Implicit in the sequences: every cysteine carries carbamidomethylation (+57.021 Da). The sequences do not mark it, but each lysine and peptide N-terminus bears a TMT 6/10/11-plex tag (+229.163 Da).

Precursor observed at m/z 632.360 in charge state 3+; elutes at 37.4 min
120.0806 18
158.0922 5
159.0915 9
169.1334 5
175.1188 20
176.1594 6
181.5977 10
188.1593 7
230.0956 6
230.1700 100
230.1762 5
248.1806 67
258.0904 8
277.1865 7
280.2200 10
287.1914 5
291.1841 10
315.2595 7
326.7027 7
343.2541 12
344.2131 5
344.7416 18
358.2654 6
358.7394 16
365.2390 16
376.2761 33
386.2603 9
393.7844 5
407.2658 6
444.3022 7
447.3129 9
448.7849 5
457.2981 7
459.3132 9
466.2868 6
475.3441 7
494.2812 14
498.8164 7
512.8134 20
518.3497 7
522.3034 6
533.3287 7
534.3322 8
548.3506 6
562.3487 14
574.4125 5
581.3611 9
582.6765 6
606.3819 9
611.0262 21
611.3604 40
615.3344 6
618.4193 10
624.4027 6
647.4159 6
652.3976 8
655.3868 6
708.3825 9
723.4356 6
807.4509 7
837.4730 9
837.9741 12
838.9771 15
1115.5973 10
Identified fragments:
* 175.1188 = y1
* 522.3034 = y4
* 708.3825 = y5
* 807.4509 = y6
* 358.7394 = b2^2
* 407.2658 = b3^2
* 158.0922 = y1-NH3
* 1115.5973 = y9-CH4SO
* 611.0262 = precursor-CH4SO^3
* 120.0806 = immonium F
* 159.0915 = immonium W
* 230.1700 = cleaved tag
* 611.3604 = precursor-CH4SO^3 isotope
Shortlist:
* KEPM(+15.99)QVWFLSR: 0.90
Formula: C82[13C]8H141N19[15N]2O21S | Calculated mass: 1894.0541 Da | Intensity explained: 34% | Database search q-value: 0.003 | Species: Rattus norvegicus

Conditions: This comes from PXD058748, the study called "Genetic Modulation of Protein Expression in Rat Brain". Sample: Rattus norvegicus. The sample: material: whole brain. Digestion protease: trypsin. MS instrument: Orbitrap Fusion | fragmentation: HCD.